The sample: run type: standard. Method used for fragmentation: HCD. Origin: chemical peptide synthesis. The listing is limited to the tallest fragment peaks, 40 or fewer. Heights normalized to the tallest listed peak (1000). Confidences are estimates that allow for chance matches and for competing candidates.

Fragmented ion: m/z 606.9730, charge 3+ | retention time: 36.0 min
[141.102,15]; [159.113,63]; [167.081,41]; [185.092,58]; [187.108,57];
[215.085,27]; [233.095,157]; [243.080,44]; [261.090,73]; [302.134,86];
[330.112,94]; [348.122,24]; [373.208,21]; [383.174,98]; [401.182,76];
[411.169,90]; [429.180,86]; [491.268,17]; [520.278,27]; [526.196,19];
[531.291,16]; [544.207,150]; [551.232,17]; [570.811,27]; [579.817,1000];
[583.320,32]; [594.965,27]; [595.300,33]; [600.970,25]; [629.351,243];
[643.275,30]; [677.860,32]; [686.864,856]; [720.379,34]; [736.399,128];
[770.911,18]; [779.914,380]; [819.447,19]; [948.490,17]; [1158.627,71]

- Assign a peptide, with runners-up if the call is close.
  EMSVDVPLEVHGLHEK, confident, 99%

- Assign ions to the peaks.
  int SV-CO (159.113), int SV (187.108), a2 (233.095), b2-H2O (243.080), b2 (261.090), int SVD (302.134), b3-H2O (330.112), b3 (348.122), b4-H2O (429.180), y13+++ (491.268), y14+++ (520.278), y9++ (531.291), b5-H2O (544.207), y10-H2O++ (570.811), y10++ (579.817), y5 (583.320), p-H2O+++ (600.970), y11++ (629.351), b6-H2O (643.275), y12-H2O++ (677.860), y12++ (686.864), y6 (720.379), y13++ (736.399), y14-H2O++ (770.911), y14++ (779.914), y7 (819.447), y8 (948.490), y10 (1158.627)